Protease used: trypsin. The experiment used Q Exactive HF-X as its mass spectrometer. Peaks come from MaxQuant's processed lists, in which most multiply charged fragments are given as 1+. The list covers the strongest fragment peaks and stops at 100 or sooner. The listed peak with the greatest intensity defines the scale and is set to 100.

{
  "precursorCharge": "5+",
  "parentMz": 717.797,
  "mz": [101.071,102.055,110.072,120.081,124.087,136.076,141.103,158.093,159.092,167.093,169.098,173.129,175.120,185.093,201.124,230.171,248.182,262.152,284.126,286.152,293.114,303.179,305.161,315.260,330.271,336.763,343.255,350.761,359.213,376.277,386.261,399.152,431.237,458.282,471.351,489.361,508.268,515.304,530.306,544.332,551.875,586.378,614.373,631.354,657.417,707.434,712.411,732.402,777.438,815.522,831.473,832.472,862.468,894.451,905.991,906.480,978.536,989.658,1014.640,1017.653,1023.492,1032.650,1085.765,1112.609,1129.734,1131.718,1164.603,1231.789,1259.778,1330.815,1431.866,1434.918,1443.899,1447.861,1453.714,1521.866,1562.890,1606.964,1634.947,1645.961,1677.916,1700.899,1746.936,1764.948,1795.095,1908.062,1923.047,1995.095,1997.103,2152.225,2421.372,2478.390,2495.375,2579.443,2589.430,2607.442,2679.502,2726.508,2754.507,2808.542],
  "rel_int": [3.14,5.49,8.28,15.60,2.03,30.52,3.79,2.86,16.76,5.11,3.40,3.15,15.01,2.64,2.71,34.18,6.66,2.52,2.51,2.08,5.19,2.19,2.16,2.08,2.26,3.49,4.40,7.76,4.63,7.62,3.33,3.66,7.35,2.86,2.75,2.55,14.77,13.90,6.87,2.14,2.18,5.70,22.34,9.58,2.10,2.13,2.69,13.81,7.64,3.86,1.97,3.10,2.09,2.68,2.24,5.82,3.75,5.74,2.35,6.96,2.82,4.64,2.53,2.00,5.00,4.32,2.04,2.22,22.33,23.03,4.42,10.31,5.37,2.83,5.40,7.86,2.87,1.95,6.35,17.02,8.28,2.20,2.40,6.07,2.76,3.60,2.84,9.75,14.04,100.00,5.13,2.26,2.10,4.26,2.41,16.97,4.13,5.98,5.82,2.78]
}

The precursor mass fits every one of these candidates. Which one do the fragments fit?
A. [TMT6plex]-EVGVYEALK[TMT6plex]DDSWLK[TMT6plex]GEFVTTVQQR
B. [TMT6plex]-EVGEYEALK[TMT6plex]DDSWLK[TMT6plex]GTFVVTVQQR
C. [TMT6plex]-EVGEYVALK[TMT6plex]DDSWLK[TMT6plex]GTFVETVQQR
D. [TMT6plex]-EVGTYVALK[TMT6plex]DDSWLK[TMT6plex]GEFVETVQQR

Best fit: A
Matched b and y ion counts: 29 for A, 8 for B, 24 for C and 11 for D.

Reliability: 0.99
What each peak is: 175.120 y1, 303.179 y2, 431.237 y3, 530.306 y4, 631.354 y5, 732.402 y6, 831.473 y7, 978.536 y8, 1164.603 y10, 1521.866 y11, 1634.947 y12, 1908.062 y14, 2495.375 y17, 2679.502 y19, 2808.542 y20, 359.213 b1, 458.282 b2, 515.304 b3, 614.373 b4, 777.438 b5, 906.480 b6, 1447.861 b9, 1562.890 b10, 1677.916 b11, 1764.948 b12, 2421.372 b15, 2478.390 b16, 2607.442 b17, 2754.507 b18, 158.093 y1-NH3, 286.152 y2-NH3, 1746.936 b12-H2O, 2589.430 b17-H2O, 586.378 a4, 2579.443 a17, 2726.508 a18, 544.332 internal-K[TMT6plex]GE, 657.417 internal-ALK[TMT6plex]D, 101.071 Q immonium, 102.055 E immonium, 120.081 F immonium, 136.076 Y immonium, 159.092 W immonium, 230.171 tag ion